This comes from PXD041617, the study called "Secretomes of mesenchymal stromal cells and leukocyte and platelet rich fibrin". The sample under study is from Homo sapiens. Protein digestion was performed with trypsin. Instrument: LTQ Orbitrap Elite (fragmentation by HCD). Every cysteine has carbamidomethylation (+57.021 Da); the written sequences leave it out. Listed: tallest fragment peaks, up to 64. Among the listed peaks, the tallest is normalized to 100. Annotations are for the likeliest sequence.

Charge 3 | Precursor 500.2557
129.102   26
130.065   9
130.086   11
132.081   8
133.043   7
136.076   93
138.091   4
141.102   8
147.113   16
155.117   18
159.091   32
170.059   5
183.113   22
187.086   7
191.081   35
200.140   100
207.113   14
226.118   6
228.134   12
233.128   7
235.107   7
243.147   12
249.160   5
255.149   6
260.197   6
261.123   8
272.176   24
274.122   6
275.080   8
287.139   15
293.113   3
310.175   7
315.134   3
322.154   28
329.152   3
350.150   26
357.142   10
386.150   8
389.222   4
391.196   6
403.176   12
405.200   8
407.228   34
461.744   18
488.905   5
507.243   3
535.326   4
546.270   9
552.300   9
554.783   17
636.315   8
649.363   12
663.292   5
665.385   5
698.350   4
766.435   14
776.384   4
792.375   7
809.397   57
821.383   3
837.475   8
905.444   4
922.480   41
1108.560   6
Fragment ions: 129.102 (y(1)-H2O); 130.086 (y(1)-NH3); 133.043 (Imm-C(cam)); 136.076 (Imm-Y); 147.113 (y(1)); 159.091 (Imm-W); 200.140 (a(2)); 228.134 (b(2)); 233.128 (PY-CO internal); 243.147 (NK internal); 261.123 (PY internal); 274.122 (IC internal); 275.080 (CN internal); 310.175 (y(2)); 322.154 (YW-CO internal); 350.150 (YW internal); 391.196 (b(3)); 403.176 (CNK internal); 405.200 (y(6)++); 407.228 (y(3)); 461.744 (y(7)++); 535.326 (y(4)); 546.270 (y(8)-NH3++); 554.783 (y(8)++); 636.315 (y(9)++); 649.363 (y(5)); 792.375 (y(6)-NH3); 809.397 (y(6)); 922.480 (y(7)); 1108.560 (y(8))
Best hit: NLYWICNKPYK
How sure: 0.99
PTMs: only the fixed ones
Monoisotopic mass: 1497.7439 Da
Precursor error: +0.9 ppm
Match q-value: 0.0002
Protein match: Early activation antigen CD69 (CD69, Q07108)
Residues: 189-199